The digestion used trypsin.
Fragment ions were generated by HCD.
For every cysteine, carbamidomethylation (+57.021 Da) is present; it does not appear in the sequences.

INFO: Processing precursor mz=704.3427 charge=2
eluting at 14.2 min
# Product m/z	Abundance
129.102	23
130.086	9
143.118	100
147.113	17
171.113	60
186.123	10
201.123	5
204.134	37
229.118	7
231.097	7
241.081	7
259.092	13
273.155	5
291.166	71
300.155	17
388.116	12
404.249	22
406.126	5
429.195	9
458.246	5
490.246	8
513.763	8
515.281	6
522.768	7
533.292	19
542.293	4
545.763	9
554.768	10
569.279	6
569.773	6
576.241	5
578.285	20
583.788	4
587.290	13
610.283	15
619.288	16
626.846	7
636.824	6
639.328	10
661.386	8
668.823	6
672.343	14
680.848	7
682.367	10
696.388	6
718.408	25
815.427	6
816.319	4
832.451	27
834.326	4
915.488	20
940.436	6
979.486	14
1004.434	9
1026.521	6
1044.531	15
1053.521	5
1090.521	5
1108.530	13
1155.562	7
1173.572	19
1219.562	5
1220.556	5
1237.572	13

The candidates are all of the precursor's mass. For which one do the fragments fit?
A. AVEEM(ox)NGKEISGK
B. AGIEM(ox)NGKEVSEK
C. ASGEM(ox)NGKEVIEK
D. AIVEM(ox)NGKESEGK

Select A (AVEEM(ox)NGKEISGK).

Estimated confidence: very strong
Fragment assignments: 147.113 -> y1+ | 204.134 -> y2+ | 291.166 -> y3+ | 404.249 -> y4+ | 533.292 -> y5+ | 661.386 -> y6+ | 718.408 -> y7+ | 832.451 -> y8+ | 979.486 -> y9+ | 490.246 -> y9++ | 1108.530 -> y10+ | 554.768 -> y10++ | 1237.572 -> y11+ | 619.288 -> y11++ | 668.823 -> y12++ | 171.113 -> b2+ | 300.155 -> b3+ | 429.195 -> b4+ | 1004.434 -> b9+ | 129.102 -> y1-H2O+ | 130.086 -> y1-NH3+ | 186.123 -> y2-H2O+ | 273.155 -> y3-H2O+ | 515.281 -> y5-H2O+ | 815.427 -> y8-NH3+ | 915.488 -> y9-CH4SO+ | 458.246 -> y9-CH4SO++ | 1044.531 -> y10-CH4SO+ | 1090.521 -> y10-H2O+ | 522.768 -> y10-CH4SO++ | 545.763 -> y10-H2O++ | 1173.572 -> y11-CH4SO+ | 1219.562 -> y11-H2O+ | 587.290 -> y11-CH4SO++ | 610.283 -> y11-H2O++ | 636.824 -> y12-CH4SO++ | 940.436 -> b9-CH4SO+ | 1053.521 -> b10-CH4SO+ | 143.118 -> a2+ | 672.343 -> prec-CH4SO++ | 201.123 -> int IS | 229.118 -> int VE | 231.097 -> int EE-CO | 241.081 -> int EE-H2O | 259.092 -> int EE | 388.116 -> int EEM(ox)-H2O | 406.126 -> int EEM(ox) | 1220.556 -> y11-H2O+ isotope